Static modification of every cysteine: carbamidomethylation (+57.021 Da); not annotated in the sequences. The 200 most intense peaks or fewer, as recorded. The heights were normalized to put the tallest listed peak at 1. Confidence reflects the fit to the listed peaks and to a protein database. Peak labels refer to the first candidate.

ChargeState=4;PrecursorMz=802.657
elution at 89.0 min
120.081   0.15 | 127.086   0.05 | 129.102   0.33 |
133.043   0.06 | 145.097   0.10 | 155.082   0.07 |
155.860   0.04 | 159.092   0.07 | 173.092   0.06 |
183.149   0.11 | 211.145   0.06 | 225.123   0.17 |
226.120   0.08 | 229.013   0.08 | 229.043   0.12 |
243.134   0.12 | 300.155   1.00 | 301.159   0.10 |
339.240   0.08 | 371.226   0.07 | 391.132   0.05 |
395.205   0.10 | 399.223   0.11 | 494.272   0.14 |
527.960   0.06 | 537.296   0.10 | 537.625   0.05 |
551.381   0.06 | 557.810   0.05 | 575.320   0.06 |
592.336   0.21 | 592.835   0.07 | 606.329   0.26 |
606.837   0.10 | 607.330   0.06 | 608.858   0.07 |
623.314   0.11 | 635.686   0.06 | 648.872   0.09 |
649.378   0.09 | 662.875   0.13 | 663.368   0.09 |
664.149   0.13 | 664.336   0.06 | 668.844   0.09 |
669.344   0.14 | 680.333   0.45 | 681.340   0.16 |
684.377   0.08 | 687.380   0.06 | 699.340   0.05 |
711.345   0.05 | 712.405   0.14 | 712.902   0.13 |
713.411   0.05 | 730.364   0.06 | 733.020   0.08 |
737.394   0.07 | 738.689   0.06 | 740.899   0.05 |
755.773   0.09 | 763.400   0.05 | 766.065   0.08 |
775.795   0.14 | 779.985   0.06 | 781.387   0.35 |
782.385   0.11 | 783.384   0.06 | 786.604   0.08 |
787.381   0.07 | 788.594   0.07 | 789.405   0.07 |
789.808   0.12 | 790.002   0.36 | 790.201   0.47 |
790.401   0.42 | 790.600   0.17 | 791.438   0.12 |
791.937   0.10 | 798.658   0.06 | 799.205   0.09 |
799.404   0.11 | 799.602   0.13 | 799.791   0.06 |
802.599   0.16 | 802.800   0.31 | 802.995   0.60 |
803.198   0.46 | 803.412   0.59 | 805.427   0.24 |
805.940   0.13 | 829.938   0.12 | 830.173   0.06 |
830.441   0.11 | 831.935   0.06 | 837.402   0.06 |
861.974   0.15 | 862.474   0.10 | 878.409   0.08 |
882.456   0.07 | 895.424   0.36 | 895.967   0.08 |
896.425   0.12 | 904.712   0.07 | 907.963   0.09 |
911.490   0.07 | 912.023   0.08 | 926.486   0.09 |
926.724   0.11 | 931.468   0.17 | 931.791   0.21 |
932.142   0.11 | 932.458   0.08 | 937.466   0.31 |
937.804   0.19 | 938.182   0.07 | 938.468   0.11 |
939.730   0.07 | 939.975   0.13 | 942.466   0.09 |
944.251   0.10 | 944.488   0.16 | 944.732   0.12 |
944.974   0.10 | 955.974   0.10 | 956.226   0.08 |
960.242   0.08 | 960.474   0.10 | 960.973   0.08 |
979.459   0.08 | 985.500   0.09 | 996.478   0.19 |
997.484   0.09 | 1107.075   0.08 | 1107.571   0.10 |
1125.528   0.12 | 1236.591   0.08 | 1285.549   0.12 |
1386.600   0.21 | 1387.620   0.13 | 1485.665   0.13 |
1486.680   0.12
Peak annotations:
- y3 +YRG, 395.205
- y4 +V, 494.272
- y5 +E, 623.314
- y6 +G, 680.333
- y7 +T, 781.387
- y8 +N, 895.424
- y9 +T, 996.478
- y10 +E, 1125.528
- y11 +C, 1285.549
- y12 +T, 1386.600
- y13 +V, 1485.665
- b2 +(ac)-SI, 243.134
- b3 +G, 300.155
- b4 +V, 399.223
- b15^2, 805.427
- b15^3, 537.296
- b16^2 +I, 861.974
- y8-NH3, 878.409
- y9-NH3, 979.459
- b2-H2O, 225.123
- a4, 371.226
- int. PIK, 339.240
- Imm-C(cam), 133.043
- b3 isotope, 301.159
- b15^3 isotope, 537.625
- y6 isotope, 681.340
- y7 isotope, 782.385
- y7 2nd isotope, 783.384
- b16^2 isotope, 862.474
- y8 isotope, 896.425
- y9 isotope, 997.484
- y13 isotope, 1486.680
Potential peptides:
1) (ac)-SIGVPIKVLHEAEGHIVTCETNTGEVYRG, probability 0.99
Modified residues: acetylation on the N-terminus; Elemental formula: C139H223N39O46S; Intensity explained: 29%; Backbone bonds with an ion: 15 of 28; Protein: Small nuclear ribonucleoprotein Sm D3 (SNRPD3, P62318); Location: 2-30; Organism: Homo sapiens; Residues whose order the peaks leave open: S1-I2, P5-H15, Y27-G29

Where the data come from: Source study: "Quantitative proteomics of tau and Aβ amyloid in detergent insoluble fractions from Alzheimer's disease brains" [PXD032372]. The origin of the sample is Homo sapiens. Experimental condition: material: frontal cortex; clinical group: Alzheimer's disease. Protein digestion was performed with Lys-N. The instrument in this experiment was Orbitrap Eclipse; ions were fragmented by HCD.